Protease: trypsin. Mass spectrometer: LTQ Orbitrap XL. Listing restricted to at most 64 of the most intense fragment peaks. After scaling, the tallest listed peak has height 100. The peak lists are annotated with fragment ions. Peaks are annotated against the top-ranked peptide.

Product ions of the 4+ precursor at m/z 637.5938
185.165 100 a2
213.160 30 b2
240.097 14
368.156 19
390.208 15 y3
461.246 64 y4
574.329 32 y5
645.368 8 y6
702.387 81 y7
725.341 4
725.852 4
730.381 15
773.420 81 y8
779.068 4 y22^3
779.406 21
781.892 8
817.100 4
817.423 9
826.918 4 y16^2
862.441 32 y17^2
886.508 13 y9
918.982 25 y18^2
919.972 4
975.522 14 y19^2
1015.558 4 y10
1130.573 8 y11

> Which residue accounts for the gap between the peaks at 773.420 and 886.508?
The gap comes to 113.088. The residue that fits is leucine or isoleucine (L/I), residue mass 113.084.

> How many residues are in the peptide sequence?
Number of residues: 24.

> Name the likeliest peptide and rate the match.
1. VLEQQLLAAKDAHDELAGALAQSR (very high)

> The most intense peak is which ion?
The annotation at m/z 185.165 is a2, which stands for the first 2 residues (VL), charge 1+, minus CO.

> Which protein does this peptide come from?
Chromosome partitioning protein ParA (PP_0693, Q88Q05), residues 346 to 369.

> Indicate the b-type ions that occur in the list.
b2.

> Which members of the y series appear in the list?
y3, y4, y5, y6, y7, y8, y9, y10, y11, y16, y17, y18, y19 and y22.